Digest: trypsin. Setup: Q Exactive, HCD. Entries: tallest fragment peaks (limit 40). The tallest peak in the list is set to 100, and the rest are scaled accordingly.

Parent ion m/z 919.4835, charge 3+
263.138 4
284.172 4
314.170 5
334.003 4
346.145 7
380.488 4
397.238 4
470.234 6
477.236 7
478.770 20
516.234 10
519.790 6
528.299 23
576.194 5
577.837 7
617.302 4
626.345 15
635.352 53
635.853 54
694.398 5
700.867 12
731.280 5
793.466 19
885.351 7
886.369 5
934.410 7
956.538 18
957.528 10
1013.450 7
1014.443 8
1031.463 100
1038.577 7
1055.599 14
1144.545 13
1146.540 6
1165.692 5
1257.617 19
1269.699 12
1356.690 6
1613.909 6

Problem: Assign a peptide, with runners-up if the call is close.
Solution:
* QQRPLAVYVVDMVLLPGEMFGEHK [99%]

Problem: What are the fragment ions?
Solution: int. VY (263.138), y2 (284.172), int. VVD (314.170), int. VDM (346.145), b7^2 (397.238), y4 (470.234), int. YVVD (477.236), b8^2 (478.770), y9^2 (516.234), b9-NH3^2 (519.790), b9^2 (528.299), b10^2 (577.837), y5 (617.302), b11-H2O^2 (626.345), b11^2 (635.352), b11^2 iso1 (635.853), b6 (694.398), b12^2 (700.867), b7 (793.466), y8 (934.410), b8 (956.538), y9-H2O (1013.450), y9-NH3 (1014.443), y9 (1031.463), b9-NH3 (1038.577), b9 (1055.599), y10 (1144.545), y11 (1257.617), b11 (1269.699), y12 (1356.690)

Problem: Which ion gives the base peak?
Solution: The ion at m/z 1031.463 is y9, corresponding to the last 9 residues (PGEMFGEHK), charge 1+.

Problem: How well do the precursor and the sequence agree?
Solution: Against the calculated m/z of 919.4803, the error is +3.5 ppm.